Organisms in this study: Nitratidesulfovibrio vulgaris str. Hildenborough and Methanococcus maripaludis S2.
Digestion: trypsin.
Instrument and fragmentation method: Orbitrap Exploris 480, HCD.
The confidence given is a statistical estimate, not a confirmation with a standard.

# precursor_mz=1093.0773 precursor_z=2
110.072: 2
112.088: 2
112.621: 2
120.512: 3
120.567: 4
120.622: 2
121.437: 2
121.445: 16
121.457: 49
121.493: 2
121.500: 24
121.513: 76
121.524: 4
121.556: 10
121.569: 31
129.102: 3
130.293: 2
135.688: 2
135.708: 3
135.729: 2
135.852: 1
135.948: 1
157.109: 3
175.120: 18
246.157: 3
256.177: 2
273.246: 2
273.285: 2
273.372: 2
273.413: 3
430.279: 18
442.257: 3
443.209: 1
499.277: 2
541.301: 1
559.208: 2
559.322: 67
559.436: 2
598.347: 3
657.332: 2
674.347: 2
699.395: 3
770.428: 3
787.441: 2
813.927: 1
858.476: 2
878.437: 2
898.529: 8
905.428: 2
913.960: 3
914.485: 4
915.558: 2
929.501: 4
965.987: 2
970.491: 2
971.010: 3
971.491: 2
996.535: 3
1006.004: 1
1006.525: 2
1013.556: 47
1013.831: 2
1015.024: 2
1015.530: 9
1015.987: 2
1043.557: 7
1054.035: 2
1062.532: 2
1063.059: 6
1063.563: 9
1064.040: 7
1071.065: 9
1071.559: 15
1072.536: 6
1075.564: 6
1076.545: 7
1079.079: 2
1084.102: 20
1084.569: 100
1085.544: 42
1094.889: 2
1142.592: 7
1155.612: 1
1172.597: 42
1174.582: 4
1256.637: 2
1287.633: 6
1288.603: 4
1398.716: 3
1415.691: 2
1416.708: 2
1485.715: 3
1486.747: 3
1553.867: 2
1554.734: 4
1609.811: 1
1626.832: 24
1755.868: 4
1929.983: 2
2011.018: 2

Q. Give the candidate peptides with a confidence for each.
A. RVWGVTAKDENAAIDEAIAR
Chance of being right: 99%

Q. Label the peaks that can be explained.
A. 175.120 (y(1)+), 246.157 (y(2)+), 430.279 (y(4)+), 559.322 (y(5)+), 674.347 (y(6)+), 787.441 (y(7)+), 858.476 (y(8)+), 929.501 (y(9)+), 1043.557 (y(10)+), 1172.597 (y(11)+), 1287.633 (y(12)+), 1415.691 (y(13)+), 1486.747 (y(14)+), 1929.983 (y(18)+), 1015.024 (y(19)++), 256.177 (b(2)+), 442.257 (b(3)+), 499.277 (b(4)+), 598.347 (b(5)+), 699.395 (b(6)+), 770.428 (b(7)+), 898.529 (b(8)+), 1013.556 (b(9)+), 1142.592 (b(10)+), 1256.637 (b(11)+), 1398.716 (b(13)+), 1626.832 (b(15)+), 813.927 (b(15)++), 1755.868 (b(16)+), 878.437 (b(16)++), 913.960 (b(17)++), 970.491 (b(18)++), 2011.018 (b(19)+), 1006.004 (b(19)++), 157.109 (y(1)-H2O+), 541.301 (y(5)-H2O+), 657.332 (y(6)-NH3+), 1006.525 (y(19)-NH3++), 996.535 (b(9)-NH3+), 1609.811 (b(15)-NH3+), 905.428 (b(17)-NH3++), 1084.569 (prec-NH3++), 112.088 (immonium R-NH3)

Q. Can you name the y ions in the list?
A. y1, y2, y4, y5, y6, y7, y8, y9, y10, y11, y12, y13, y14, y18 and y19.

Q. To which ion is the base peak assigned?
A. That's prec-NH3++ at m/z 1084.569, in other words the whole peptide after loss of ammonia.